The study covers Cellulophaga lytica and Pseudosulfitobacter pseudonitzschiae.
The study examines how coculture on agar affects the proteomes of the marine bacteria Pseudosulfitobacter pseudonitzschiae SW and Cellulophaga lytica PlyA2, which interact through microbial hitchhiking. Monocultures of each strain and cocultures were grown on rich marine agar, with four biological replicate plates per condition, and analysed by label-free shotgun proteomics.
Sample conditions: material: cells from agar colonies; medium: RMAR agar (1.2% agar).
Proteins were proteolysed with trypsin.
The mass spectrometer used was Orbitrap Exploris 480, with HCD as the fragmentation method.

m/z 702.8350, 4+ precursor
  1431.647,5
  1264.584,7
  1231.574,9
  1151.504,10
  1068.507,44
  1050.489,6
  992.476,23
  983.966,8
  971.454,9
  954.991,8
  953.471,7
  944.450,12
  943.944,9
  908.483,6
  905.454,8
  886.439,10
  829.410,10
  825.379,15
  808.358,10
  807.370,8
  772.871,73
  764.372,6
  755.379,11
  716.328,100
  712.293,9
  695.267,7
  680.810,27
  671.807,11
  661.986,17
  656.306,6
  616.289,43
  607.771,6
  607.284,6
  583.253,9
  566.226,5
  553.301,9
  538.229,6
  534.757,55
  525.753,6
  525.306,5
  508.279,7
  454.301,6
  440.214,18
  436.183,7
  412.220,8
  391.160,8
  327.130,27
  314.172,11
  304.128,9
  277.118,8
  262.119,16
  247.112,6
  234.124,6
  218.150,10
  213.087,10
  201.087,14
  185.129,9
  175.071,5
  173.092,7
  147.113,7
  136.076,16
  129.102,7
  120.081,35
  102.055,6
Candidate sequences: {"SSFNFELPDNLLAEYPSEHRDEAK": "very high, 99%"}
Elemental formula: C124H182N32O43
Explained intensity: 92%
Bonds covered: 17 of 23
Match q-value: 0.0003
From protein: S-adenosylmethionine:tRNA ribosyltransferase-isomerase (queA, F0RDQ5)
Position in protein: 4-27
Protein's organism: Cellulophaga lytica
Observed mass: 2807.311 Da
Termini: one end was not made by the enzyme
Order not shown by the fragments: F3-N4, S17-E18, H19-E22
Assignments: imm E at 102.055, imm F at 120.081, y1-18 at 129.102, imm Y at 136.076, y1 at 147.113, int AE-28 at 173.092, b2 at 175.071, int LA at 185.129, int AE at 201.087, int PD at 213.087, y2 at 218.150, int FN-28 at 234.124, int FN at 262.119, int FE at 277.118, b3-18 at 304.128, int LAE at 314.172, int PDN at 327.130, int NFE at 391.160, b4 at 436.183, int LPDN at 440.214, y9-18(2+) at 525.753, y9(2+) at 534.757, int FNFE at 538.229, int PDNLL at 553.301, b5-17 at 566.226, b5 at 583.253, y10-18(2+) at 607.284, y10-17(2+) at 607.771, y10(2+) at 616.289, y17(3+) at 661.986, y11-18(2+) at 671.807, y11(2+) at 680.810, b6-17 at 695.267, b6 at 712.293, y12(2+) at 716.328, y6 at 755.379, y13(2+) at 772.871, b7-18 at 807.370, b7-17 at 808.358, b7 at 825.379, y14(2+) at 829.410, y15(2+) at 886.439, y16(2+) at 943.944, y16(2+)+i at 944.450, y8 at 971.454, y17-17(2+) at 983.966, y17(2+) at 992.476, y9-18 at 1050.489, y9 at 1068.507, b10 at 1151.504, y10 at 1231.574, b11 at 1264.584, y12 at 1431.647